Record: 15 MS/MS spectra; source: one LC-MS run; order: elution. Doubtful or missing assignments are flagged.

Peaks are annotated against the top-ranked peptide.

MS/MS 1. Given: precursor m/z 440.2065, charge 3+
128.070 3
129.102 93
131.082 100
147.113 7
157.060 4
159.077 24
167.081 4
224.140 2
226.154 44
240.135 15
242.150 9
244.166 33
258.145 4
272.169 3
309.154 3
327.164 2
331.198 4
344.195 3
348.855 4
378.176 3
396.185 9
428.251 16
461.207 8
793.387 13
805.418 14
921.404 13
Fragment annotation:
- y1-H2O, 129.102
- y1, 147.113
- b2, 226.154
- b7^2+, 396.185
- y7^2+, 461.207
- y7, 921.404
Best match: KPDGT[Phospho]VLLS[Phospho]TK
Chance of being right: 65%
Runners-up: KPDGT[Phospho]VLLST[Phospho]K (prob. 25%)

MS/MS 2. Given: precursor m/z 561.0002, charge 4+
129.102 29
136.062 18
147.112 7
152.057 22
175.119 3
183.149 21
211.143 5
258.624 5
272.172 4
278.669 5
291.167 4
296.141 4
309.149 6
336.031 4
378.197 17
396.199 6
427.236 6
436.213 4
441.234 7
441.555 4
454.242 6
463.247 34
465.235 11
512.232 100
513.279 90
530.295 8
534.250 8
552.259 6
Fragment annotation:
- y1-H2O, 129.102
- y1, 147.112
- y3, 291.167
- y4, 378.197
- y5, 465.235
- y6-H2O, 534.250
- y6, 552.259
Best match: KPLTTSGFHHS[Phospho]EEGTSSSGSK
Chance of being right: 20%
Runners-up: KPLTTS[Phospho]GFHHSEEGTSSSGSK (prob. 20%); KPLTTSGFHHSEEGTS[Phospho]SSGSK (prob. 10%); KPLTT[Phospho]SGFHHSEEGTSSSGSK (prob. 10%); none of these (prob. 40%)

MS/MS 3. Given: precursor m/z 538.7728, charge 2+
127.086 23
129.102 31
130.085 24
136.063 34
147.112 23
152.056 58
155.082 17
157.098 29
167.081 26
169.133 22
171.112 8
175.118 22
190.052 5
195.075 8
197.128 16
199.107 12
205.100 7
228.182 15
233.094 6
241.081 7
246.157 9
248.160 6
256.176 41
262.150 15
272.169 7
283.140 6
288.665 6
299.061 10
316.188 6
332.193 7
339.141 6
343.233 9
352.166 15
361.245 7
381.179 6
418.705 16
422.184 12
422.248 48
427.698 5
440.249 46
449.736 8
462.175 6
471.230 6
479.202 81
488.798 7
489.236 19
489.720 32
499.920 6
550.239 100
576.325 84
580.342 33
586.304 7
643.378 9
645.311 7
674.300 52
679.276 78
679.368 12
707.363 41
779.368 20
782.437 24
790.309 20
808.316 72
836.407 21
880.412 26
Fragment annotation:
- y1-H2O, 129.102
- y1-NH3, 130.085
- y1, 147.112
- a2, 169.133
- b2, 197.128
- y3, 343.233
- y7-H2O^2+, 381.179
- y9-H3PO4^2+, 440.249
- y9^2+, 489.236
- y6-H3PO4, 580.342
- y7, 779.368
- y8-H3PO4, 782.437
- y8, 880.412
Best match: VPTTPAS[Phospho]PVK
Chance of being right: 75%
Runners-up: VPTT[Phospho]PASPVK (prob. 20%)

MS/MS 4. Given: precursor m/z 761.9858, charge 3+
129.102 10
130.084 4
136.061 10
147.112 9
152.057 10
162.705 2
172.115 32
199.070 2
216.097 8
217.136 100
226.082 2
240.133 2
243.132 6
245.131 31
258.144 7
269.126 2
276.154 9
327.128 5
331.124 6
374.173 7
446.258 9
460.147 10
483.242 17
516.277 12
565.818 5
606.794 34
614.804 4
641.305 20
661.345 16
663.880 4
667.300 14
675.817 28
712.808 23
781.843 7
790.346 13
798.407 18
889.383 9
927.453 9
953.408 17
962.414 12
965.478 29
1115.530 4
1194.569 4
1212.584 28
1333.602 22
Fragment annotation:
- y1-H2O, 129.102
- y1-NH3, 130.084
- y1, 147.112
- int NT, 216.097
- a2, 217.136
- int LE, 243.132
- b2, 245.131
- y2-H2O, 258.144
- y2, 276.154
- int NTD, 331.124
- b3, 374.173
- y4, 446.258
- y11^2+, 606.794
- y12-H3PO4^2+, 641.305
- y6, 661.345
- y7, 798.407
- y8, 927.453
- y10, 1115.530
- y11-H2O, 1194.569
- y11, 1212.584
Best match: MLENTDNSS[Phospho]PSTEHSQGLEK
Chance of being right: 90%
Runners-up: none

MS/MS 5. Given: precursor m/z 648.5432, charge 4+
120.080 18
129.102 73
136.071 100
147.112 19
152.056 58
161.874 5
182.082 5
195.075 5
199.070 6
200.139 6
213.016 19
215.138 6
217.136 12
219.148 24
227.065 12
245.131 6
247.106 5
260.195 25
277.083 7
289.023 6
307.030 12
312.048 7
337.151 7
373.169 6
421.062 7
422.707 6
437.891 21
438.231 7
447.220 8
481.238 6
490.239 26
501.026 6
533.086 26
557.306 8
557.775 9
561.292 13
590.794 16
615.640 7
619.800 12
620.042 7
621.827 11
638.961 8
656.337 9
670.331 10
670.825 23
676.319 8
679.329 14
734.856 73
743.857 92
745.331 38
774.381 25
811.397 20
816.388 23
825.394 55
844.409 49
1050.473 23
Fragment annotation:
- y1-H2O, 129.102
- y1, 147.112
- b2-H2O, 227.065
- y2, 260.195
- b3, 373.169
- y8-H3PO4^2+, 422.707
- y5, 561.292
- b11-H2O^2+, 670.331
- b11-NH3^2+, 670.825
- y6, 676.319
- b11^2+, 679.329
- b12-H2O^2+, 734.856
- b12^2+, 743.857
- y7-H3PO4, 745.331
- b13-H2O^2+, 816.388
- b13^2+, 825.394
- y8-H3PO4, 844.409
Best match: EDKPKPVRDEYEYVS[Phospho]DDGELK
Chance of being right: 90%
Runners-up: none

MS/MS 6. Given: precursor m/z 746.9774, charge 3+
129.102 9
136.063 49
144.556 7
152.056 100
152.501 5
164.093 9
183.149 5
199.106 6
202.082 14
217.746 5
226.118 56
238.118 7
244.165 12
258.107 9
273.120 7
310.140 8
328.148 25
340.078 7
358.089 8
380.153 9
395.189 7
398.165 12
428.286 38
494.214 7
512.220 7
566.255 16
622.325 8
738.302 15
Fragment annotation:
- y1-H2O, 129.102
- y2, 244.165
- b3, 258.107
- b5-H3PO4, 398.165
- y4, 512.220
- b7-H3PO4, 566.255
- y6, 738.302
Best match: EGAAS[Phospho]PAPETPQPTSPETS[Phospho]PK
Chance of being right: 50%
Runners-up: EGAASPAPETPQPTS[Phospho]PETS[Phospho]PK (prob. 10%); EGAAS[Phospho]PAPETPQPTSPET[Phospho]SPK (prob. 10%); EGAASPAPET[Phospho]PQPTSPETS[Phospho]PK (prob. 5%); none of these (prob. 25%)

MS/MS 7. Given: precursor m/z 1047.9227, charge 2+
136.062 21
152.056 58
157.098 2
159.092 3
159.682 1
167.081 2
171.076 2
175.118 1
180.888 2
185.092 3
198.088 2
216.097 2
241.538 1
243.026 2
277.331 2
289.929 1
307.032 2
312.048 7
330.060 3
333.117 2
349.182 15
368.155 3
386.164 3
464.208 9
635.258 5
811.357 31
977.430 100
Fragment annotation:
- int PS-CO, 157.098
- imm W, 159.092
- int PS-H2O, 167.081
- y1, 175.118
- int PS, 185.092
- b3-H2O, 198.088
- b3, 216.097
- y3, 349.182
- b5-H2O, 386.164
- y4, 464.208
- y7, 811.357
- y9-H3PO4, 977.430
Best match: GGTTSWGTSGQPS[Phospho]PSYDSSR
Chance of being right: 90%
Runners-up: none

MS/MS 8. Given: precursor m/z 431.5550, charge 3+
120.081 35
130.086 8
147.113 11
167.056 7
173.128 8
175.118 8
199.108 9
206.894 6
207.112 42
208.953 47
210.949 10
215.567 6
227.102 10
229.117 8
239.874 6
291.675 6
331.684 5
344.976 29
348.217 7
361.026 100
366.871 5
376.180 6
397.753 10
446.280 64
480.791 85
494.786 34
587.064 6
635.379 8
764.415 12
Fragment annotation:
- imm F, 120.081
- y1, 175.118
- a2, 207.112
- y5^2+, 291.675
- y6^2+, 348.217
- y7^2+, 397.753
- y8^2+, 446.280
- y9-H3PO4^2+, 480.791
Best match: SFS[Phospho]PVLGPRPR
Chance of being right: 98%
Runners-up: none

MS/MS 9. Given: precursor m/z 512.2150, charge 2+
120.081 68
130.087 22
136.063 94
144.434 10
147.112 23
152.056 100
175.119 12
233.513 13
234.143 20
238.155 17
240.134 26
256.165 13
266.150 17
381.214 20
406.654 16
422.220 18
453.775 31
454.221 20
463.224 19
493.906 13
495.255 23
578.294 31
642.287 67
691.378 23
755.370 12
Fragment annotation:
- imm F, 120.081
- y1-NH3, 130.087
- y1, 147.112
- y2, 234.143
- y3, 381.214
- parent-H3PO4^2+, 463.224
- y4, 495.255
- y5-CH4SO, 578.294
- y5, 642.287
- y6-CH4SO, 691.378
- y6, 755.370
Best match: S[Phospho]TLM[Oxidation]NFSK
Chance of being right: 75%
Runners-up: ST[Phospho]LM[Oxidation]NFSK (prob. 20%)

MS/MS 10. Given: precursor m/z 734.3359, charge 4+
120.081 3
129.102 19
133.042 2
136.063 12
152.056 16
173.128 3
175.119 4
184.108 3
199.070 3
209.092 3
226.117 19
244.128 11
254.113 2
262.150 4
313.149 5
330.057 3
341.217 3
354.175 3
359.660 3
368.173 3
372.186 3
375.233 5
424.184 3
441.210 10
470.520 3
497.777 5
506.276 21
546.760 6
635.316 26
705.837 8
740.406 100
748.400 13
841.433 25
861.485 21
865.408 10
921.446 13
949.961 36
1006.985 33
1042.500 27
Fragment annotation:
- imm C(cam), 133.042
- y1, 175.119
- b2-H2O, 226.117
- b2, 244.128
- y2, 262.150
- b6-H3PO4^2+, 313.149
- b3-H2O, 354.175
- b3, 372.186
- y3, 375.233
- b4-H3PO4, 441.210
- y4, 506.276
- y5, 635.316
- y12^2+, 740.406
- y6, 748.400
- y14^2+, 841.433
- y7, 861.485
- y15^2+, 921.446
- y16^2+, 949.961
- y17^2+, 1006.985
- y18^2+, 1042.500
Best match: DKQS[Phospho]PSQANGC[Carbamidomethyl]SDHRPIDILEMLSR
Chance of being right: 90%
Runners-up: DKQSPS[Phospho]QANGC[Carbamidomethyl]SDHRPIDILEMLSR (prob. 5%)

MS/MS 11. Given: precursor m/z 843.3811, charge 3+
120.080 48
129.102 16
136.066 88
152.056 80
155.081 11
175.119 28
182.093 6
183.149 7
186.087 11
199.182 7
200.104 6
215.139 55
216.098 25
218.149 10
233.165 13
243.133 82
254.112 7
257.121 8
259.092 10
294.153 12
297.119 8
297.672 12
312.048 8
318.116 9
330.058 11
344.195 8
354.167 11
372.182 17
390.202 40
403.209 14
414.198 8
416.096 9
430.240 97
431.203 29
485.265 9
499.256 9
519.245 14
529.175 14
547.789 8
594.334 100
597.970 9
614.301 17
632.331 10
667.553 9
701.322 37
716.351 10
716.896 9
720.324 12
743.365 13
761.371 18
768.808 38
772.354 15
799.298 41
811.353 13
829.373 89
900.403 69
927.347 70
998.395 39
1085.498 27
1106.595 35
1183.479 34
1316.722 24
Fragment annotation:
- imm F, 120.080
- y1, 175.119
- int QG, 186.087
- int QA, 200.104
- a2, 215.139
- int SQ, 216.098
- b2, 243.133
- int EE, 259.092
- b3, 390.202
- y4, 430.240
- y5-H3PO4, 499.256
- int FIEE, 519.245
- b5, 632.331
- y7-H3PO4, 701.322
- b6-H2O, 743.365
- b6, 761.371
- y8-H3PO4, 772.354
- y7, 799.298
- y9-H3PO4, 829.373
- y9, 927.347
- y10, 998.395
- y12-H3PO4, 1085.498
- y12, 1183.479
Best match: ELFIEEIQAGSQGQAGASDS[Phospho]PSAR
Chance of being right: 98%
Runners-up: none

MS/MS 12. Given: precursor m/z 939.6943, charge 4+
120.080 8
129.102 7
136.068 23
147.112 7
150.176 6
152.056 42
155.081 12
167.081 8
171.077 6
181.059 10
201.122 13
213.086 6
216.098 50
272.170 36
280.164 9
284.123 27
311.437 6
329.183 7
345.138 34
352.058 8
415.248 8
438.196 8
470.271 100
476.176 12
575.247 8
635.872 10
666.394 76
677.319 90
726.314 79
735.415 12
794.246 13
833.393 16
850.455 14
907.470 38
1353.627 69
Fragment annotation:
- int GP, 155.081
- int VT, 201.122
- b2, 216.098
- y2, 272.170
- int PGE, 284.123
- int TGGI, 329.183
- b3, 345.138
- y4, 470.271
- b4, 476.176
- b5, 575.247
- y6, 666.394
- y13-H3PO4^2+, 677.319
- y13^2+, 726.314
- y7-H3PO4, 735.415
- y7, 833.393
- y8-H3PO4, 850.455
- y9-H3PO4, 907.470
- y13-H3PO4, 1353.627
Best match: SQEMVTGGILGPGNHLLDSPSLTPGEYGDS[Phospho]PVPTPR
Chance of being right: 90%
Runners-up: none

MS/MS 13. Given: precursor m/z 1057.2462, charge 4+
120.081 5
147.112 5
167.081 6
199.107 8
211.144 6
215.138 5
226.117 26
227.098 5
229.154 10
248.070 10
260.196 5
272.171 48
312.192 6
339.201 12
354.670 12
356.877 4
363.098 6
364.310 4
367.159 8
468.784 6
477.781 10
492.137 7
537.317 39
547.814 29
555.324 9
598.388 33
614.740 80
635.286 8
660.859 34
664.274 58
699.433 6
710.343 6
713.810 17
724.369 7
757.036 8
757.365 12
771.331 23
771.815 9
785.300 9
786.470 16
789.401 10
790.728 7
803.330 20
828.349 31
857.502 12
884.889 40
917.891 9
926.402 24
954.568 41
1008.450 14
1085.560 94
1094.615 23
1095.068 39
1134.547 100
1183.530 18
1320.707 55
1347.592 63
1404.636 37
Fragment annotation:
- y1, 147.112
- int TP, 199.107
- int IP, 211.144
- int LT, 215.138
- int PQ, 226.117
- int SC[Carbamidomethyl], 248.070
- y2, 260.196
- int PQI, 339.201
- y9-H2O^2+, 468.784
- y9^2+, 477.781
- y11-H3PO4^2+, 547.814
- y5, 598.388
- b10^2+, 614.740
- y13-H3PO4^2+, 660.859
- b11^2+, 664.274
- y6, 699.433
- b12^2+, 713.810
- b13^2+, 771.331
- y7, 786.470
- b14^2+, 828.349
- y8, 857.502
- b15^2+, 884.889
- b16-H2O^2+, 926.402
- y9, 954.568
- y11-H3PO4, 1094.615
- y13-H3PO4, 1320.707
- b24^2+, 1404.636
Best match: SSC[Carbamidomethyl]NYNHHLDVVDNLTLMVEHTDIPEAS[Phospho]PASTPQIIK
Chance of being right: 90%
Runners-up: none

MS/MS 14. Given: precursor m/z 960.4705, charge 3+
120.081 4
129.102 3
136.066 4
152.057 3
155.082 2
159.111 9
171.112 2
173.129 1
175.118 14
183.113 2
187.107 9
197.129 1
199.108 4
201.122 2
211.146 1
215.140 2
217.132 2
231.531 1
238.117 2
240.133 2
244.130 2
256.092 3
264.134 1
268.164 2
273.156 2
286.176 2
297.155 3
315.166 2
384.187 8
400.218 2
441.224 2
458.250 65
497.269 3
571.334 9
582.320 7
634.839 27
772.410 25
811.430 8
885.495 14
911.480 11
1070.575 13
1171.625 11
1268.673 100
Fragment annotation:
- a2, 159.111
- int PT-CO, 171.112
- int LS-CO, 173.129
- y1, 175.118
- int LS-H2O, 183.113
- b2, 187.107
- int IT-H2O, 197.129
- int PT, 199.108
- int LS, 201.122
- int LP, 211.146
- int IT, 215.140
- b3-H2O, 268.164
- b3, 286.176
- int LSN-H2O, 297.155
- int LSN, 315.166
- int PTGQ, 384.187
- b4, 400.218
- y3-NH3, 441.224
- y3, 458.250
- int PTGQL, 497.269
- y4, 571.334
- b6-H3PO4, 582.320
- y11^2+, 634.839
- y6, 772.410
- y7, 885.495
- y9, 1070.575
- y10, 1171.625
- y11, 1268.673
Best match: SVVNS[Phospho]ITGSSNVGDTLPTGQLSNIPWR
Chance of being right: 35%
Runners-up: SVVNSITGSS[Phospho]NVGDTLPTGQLSNIPWR (prob. 15%); SVVNSITGSSNVGDT[Phospho]LPTGQLSNIPWR (prob. 15%); SVVNSITGS[Phospho]SNVGDTLPTGQLSNIPWR (prob. 15%); none of these (prob. 20%)

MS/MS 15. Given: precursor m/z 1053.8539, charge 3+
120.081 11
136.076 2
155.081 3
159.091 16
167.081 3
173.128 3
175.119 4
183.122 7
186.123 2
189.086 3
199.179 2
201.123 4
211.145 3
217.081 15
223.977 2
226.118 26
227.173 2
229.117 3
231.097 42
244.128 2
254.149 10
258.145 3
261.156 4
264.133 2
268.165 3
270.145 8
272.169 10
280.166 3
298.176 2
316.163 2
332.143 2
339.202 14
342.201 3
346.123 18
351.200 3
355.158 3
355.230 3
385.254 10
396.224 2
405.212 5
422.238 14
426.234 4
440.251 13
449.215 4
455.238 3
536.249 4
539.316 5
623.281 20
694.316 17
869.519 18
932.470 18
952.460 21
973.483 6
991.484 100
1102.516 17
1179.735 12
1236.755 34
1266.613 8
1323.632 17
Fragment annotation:
- imm F, 120.081
- a2, 173.128
- b2, 201.123
- int PL, 211.145
- int PQ, 226.118
- y2-NH3, 244.128
- b3-H2O, 254.149
- int SAV, 258.145
- y2, 261.156
- int PSL-H2O, 280.166
- int PSL, 298.176
- int PQL, 339.202
- int SAVF, 405.212
- int QPSL, 426.234
- int PQLT, 440.251
- y4, 449.215
- y5, 536.249
- y6, 623.281
- y7, 694.316
- y18^2+, 932.470
- y10-H2O, 973.483
- y10, 991.484
- y11-NH3, 1102.516
- y12, 1266.613
- y13, 1323.632
Best match: ISAVFSVSGS[Phospho]PLAPQLTTGFQPSLASSGMNK
Chance of being right: 45%
Runners-up: ISAVFS[Phospho]VSGSPLAPQLTTGFQPSLASSGMNK (prob. 25%); ISAVFSVS[Phospho]GSPLAPQLTTGFQPSLASSGMNK (prob. 15%); none of these (prob. 15%)

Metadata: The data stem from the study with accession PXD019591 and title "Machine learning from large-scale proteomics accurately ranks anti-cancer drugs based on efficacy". Organism of origin: Homo sapiens. Sample details: material: cancer cell line. Digestion was done with trypsin. The mass spectrometer used for acquisition was Q Exactive Plus.